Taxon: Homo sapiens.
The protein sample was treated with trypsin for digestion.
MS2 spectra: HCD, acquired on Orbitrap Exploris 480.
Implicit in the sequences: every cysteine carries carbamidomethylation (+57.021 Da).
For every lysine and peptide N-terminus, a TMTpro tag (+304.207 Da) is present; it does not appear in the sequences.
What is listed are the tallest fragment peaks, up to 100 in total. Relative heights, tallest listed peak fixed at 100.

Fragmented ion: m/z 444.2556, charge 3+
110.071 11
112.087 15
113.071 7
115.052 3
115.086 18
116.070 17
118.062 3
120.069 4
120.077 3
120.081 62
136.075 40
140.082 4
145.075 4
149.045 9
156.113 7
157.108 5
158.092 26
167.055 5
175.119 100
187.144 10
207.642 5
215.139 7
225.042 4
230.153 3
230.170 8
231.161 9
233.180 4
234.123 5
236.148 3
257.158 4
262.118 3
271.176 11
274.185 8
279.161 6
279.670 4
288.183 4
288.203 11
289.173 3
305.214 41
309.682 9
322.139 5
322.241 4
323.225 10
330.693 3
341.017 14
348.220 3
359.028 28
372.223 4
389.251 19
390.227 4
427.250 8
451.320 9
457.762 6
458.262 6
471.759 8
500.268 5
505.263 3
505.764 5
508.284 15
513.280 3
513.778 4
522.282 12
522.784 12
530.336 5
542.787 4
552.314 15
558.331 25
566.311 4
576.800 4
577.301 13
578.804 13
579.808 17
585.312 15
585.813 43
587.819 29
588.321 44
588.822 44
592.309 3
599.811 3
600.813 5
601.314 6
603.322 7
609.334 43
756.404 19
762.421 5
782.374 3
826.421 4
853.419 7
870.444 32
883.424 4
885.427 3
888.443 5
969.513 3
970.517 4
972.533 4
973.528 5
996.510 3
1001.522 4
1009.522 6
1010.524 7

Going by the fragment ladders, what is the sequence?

The 3+ precursor at m/z 444.2556 corresponds to a neutral mass of 1329.745 Da.

The y series is read from the C-terminus and starts from water plus a proton (19.018):
y1 175.119: +156.101 = R
y2 288.203: +113.084 = L/I
y3 389.251: +101.048 = T
y4 552.314: +163.063 = Y
y5 609.334: +57.020 = G
y6 756.404: +147.070 = F
y7 870.444: +114.040 = N
Delta (MH+ - last y): 460.31 = R with the terminal +304.21

RNFGYTLR matches; calculated mass 1329.748 Da. Telling L from I takes more than these masses.

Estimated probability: 99%
What each peak is:
ion	m/z
y1	175.119
imm F	120.081
y5	609.334
tag ion	305.214
imm Y	136.075
y7	870.444
y1-NH3	158.092
b2-NH3	558.331
y3	389.251
y6	756.404
y4	552.314
imm R-NH3	112.087
b6^2+i	522.784
b6^2	522.282
y2	288.203
y2-NH3	271.176
internal TL-CO	187.144
b1^2	231.161
b5^2	471.759
y7-NH3	853.419
internal TL	215.139
b4-NH3	762.421
internal GYT	322.139
internal NF-CO	234.123
y1-H2O	157.108
b2-NH3^2	279.670
b2^2	288.183
y3-NH3	372.223
b4^2	390.227
b6-H2O^2+i	513.778
y5-NH3	592.309
internal NF	262.118
b6-H2O^2	513.280